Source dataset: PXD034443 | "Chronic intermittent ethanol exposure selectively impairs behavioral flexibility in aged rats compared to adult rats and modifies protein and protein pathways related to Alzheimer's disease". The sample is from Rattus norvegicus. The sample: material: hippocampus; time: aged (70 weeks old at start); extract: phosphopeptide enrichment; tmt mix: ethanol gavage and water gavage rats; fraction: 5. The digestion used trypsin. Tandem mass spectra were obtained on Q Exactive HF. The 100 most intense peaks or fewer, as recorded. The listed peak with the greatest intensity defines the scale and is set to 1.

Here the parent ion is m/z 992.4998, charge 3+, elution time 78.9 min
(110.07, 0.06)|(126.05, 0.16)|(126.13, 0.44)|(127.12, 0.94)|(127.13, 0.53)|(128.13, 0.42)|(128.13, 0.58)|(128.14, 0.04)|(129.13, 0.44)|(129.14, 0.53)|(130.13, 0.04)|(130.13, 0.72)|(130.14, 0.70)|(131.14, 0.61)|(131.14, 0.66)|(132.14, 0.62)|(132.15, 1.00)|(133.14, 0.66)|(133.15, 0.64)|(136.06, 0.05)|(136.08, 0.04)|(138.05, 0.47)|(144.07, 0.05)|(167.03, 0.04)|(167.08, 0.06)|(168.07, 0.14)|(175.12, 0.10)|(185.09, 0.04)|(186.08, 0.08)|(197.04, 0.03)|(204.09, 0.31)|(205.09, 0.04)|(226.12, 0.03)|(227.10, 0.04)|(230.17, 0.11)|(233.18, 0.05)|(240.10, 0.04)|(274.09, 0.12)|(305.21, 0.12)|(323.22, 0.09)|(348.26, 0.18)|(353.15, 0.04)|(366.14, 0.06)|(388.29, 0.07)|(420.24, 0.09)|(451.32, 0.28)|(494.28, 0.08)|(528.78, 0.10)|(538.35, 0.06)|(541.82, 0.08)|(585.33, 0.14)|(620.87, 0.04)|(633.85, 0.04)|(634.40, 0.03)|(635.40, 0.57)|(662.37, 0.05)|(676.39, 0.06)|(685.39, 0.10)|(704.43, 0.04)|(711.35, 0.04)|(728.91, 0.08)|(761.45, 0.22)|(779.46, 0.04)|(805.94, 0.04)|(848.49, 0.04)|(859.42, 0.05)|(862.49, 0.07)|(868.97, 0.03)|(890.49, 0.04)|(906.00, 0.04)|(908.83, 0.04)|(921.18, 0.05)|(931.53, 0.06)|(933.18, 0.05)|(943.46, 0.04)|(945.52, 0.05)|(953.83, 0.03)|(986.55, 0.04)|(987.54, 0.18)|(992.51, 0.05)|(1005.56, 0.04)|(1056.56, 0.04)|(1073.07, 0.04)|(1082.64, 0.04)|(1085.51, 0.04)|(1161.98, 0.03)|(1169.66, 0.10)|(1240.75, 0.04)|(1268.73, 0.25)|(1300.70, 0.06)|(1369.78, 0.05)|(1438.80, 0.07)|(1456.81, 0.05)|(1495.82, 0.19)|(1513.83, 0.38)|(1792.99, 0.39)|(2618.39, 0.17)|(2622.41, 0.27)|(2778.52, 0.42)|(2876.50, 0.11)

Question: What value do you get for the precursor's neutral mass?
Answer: Using (m/z − 1.00728) × 3, the mass is 2974.478 Da.

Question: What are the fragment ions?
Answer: y1 +K[TMTpro] 451.32 | y2 +S 538.35 | y3 +P 635.40 | y5 +GS[Phospho] 859.42 | y7 +PE 1085.51 | b1 +[TMTpro]-D 420.24 | b4 +K[TMTpro]TE 1082.64 | b4²⁺ 541.82 | b5 +S 1169.66 | b5²⁺ 585.33 | b6 +V 1268.73 | b7 +T 1369.78 | b7²⁺ 685.39 | b8 +S 1456.81 | b8²⁺ 728.91 | b9 +G 1513.83 | b10²⁺ +P 805.94 | b11²⁺ +L 862.49 | y4-H3PO4 704.43 | y5-H3PO4 761.45 | y6-H3PO4 890.49 | y7-H3PO4 987.54 | y7-H3PO4²⁺ 494.28 | y11-H3PO4²⁺ 711.35 | b7-H2O²⁺ 676.39 | b8-H2O 1438.80 | b9-H2O 1495.82 | b12-H3PO4 1792.99 | b13-H3PO4²⁺ 945.52 | PS-H2O internal 167.08 | PS internal 185.09 | PE internal 227.10 | cleaved tag 305.21 | reporter ion 126.13 | reporter ion 127.12 | reporter ion 127.13 | reporter ion 128.13 | reporter ion 128.13 | reporter ion 128.14 | reporter ion 129.13 | reporter ion 129.14 | reporter ion 130.13 | reporter ion 130.13 | reporter ion 130.14 | reporter ion 131.14 | reporter ion 131.14 | reporter ion 132.14 | reporter ion 132.15 | reporter ion 133.14 | reporter ion 133.15

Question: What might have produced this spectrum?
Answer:
#1 [TMTpro]-DK[TMTpro]TESVTSGPLS[Phospho]PEGS[Phospho]PSK[TMTpro] | 0.99